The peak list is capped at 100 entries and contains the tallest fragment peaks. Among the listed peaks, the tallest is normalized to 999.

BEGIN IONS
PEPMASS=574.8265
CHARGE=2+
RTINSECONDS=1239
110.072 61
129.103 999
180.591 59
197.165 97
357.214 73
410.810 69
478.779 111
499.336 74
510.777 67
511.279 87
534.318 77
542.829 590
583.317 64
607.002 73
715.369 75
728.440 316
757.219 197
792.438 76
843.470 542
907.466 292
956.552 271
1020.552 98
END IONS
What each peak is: 129.103 y1-H2O; 542.829 p-CH4SO(2+); 843.470 y7-CH4SO; 728.440 y6-CH4SO; 907.466 y7; 956.552 y8-CH4SO; 478.779 y8-CH4SO(2+); 1020.552 y8; 792.438 y6; 499.336 y4-CH4SO; 357.214 b3; 510.777 y8(2+)
Best match: KLDQTIM(ox)RK
Confidence: 90%
Mods: oxidation on M7
Molecular formula: C48H89N15O15S
Monoisotopic mass: 1147.6383 Da
Matched intensity: 80%
Bonds covered: 3 of 8
Measured neutral mass: 1147.638 Da
Residues whose order the peaks leave open: Q4-K9

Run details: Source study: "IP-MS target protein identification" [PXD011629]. Conditions of this sample: material: SDS-PAGE gel band of immunoprecipitate; treatment: immunoprecipitation with monoclonal antibody; extract: antibody pull-down, in-gel digest. enzyme=trypsin. Peptides were fragmented with HCD.